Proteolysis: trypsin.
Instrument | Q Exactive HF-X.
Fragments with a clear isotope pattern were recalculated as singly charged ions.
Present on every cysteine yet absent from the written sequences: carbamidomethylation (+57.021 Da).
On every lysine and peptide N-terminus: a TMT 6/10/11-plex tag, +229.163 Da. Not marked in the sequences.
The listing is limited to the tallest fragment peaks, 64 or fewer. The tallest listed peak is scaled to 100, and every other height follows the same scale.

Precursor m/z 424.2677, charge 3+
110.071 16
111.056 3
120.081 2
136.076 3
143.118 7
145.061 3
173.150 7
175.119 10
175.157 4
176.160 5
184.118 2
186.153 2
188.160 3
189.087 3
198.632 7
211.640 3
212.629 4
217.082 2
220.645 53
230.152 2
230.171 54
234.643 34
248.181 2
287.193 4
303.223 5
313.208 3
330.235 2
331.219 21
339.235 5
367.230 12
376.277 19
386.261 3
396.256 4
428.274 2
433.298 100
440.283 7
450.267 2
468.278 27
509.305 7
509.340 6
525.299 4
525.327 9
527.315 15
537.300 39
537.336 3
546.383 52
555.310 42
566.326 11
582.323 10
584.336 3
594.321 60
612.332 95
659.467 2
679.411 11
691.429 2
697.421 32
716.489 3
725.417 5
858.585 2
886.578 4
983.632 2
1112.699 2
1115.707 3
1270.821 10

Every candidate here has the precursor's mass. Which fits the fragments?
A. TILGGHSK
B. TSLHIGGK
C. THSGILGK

THSGILGK, candidate C. The b and y ion matches total 2 for A, 3 for B and 12 for C.

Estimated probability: 99%
Assigned peaks: y1 376.28; y2 433.30; y3 546.38; y4 659.47; y4 2+ 330.24; y5 716.49; b1 331.22; b2 468.28; b2 2+ 234.64; b3 555.31; b4 612.33; b5 725.42; b2-H2O 450.27; b3-H2O 537.30; b4-H2O 594.32; a1 303.22; a2 440.28; a3 527.32; a4 584.34; a5 697.42; int. SG 145.06; Imm-H 110.07; whole tag 230.17